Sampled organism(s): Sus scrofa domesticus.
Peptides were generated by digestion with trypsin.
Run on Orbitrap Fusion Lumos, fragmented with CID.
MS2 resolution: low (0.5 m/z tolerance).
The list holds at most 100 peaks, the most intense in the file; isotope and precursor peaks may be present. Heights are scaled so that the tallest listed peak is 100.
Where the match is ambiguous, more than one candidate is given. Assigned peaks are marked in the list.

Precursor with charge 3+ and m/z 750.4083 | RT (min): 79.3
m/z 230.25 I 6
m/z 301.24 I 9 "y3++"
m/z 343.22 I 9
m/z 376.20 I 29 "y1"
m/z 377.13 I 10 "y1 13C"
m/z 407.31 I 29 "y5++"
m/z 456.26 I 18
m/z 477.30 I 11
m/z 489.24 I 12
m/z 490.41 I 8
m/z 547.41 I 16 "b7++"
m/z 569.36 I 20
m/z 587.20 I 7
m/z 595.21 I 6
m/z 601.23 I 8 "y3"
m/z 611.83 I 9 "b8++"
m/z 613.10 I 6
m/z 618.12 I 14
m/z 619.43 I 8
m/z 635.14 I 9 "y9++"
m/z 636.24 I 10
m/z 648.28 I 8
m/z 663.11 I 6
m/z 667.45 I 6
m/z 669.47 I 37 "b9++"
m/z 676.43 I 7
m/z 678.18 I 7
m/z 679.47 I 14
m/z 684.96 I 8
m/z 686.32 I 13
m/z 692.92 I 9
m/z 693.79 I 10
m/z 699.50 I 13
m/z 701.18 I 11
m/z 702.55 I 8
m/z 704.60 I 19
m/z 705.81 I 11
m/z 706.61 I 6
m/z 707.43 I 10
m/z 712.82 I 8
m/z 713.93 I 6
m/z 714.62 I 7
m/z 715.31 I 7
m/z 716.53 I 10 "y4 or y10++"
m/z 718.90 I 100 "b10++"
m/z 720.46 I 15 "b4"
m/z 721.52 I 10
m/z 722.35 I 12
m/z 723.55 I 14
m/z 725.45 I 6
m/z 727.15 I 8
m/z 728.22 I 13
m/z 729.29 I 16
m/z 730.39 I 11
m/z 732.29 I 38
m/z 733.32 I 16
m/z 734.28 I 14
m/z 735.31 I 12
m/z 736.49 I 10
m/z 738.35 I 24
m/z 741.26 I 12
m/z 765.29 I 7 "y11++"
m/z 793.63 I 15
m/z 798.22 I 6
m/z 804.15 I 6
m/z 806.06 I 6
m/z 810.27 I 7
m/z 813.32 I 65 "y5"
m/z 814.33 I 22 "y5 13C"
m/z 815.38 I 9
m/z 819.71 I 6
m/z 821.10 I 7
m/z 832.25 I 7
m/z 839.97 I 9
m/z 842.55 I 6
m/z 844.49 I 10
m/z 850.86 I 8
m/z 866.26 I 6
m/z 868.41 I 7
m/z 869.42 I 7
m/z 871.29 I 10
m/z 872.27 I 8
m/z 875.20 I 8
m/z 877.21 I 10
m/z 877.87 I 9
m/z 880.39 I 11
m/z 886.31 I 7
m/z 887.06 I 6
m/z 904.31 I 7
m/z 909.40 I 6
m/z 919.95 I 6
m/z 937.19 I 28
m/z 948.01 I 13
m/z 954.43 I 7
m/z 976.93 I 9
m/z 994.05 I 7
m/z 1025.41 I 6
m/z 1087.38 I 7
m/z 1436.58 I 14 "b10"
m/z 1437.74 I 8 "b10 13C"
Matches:
- (+229.16)-ETIFPYLEDVPDPQK(+229.16): 0.90
Molecular formula: C99[13C]8H163N19[15N]2O31; Mass error: -0.1 ppm; Share of listed intensity explained: 32%; Cleavages seen: 8 of 14; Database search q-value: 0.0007